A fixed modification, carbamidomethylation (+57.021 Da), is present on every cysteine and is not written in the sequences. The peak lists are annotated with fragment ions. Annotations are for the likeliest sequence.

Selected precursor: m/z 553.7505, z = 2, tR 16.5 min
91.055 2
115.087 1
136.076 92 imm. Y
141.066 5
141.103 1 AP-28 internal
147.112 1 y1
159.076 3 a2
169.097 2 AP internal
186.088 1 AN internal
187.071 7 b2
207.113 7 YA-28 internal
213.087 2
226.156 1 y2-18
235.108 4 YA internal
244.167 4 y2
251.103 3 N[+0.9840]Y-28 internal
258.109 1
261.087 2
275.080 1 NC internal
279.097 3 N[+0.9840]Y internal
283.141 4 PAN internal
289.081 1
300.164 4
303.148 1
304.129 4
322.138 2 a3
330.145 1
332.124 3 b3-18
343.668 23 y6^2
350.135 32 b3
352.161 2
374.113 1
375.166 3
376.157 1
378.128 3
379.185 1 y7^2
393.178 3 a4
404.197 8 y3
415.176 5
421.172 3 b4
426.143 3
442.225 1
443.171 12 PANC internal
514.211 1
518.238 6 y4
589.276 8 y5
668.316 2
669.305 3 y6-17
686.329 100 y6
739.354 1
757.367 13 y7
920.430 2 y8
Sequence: AN[+0.9840]YAPANCPK (very strong, 98%)
Mods: deamidation on N2 | Elemental formula: C47H71N13O16S | Theoretical neutral mass: 1105.4862 Da | Mass error: +0.2 ppm | Share of listed intensity explained: 88%

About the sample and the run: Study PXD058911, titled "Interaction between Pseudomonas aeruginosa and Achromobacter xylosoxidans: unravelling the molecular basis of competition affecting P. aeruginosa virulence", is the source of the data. The study covers Pseudomonas aeruginosa and Achromobacter xylosoxidans. The study examines how interaction with Achromobacter xylosoxidans reduces the virulence of Pseudomonas aeruginosa, using label-free proteomics. The digestion used trypsin. The mass spectrometer used for acquisition was Q Exactive HF.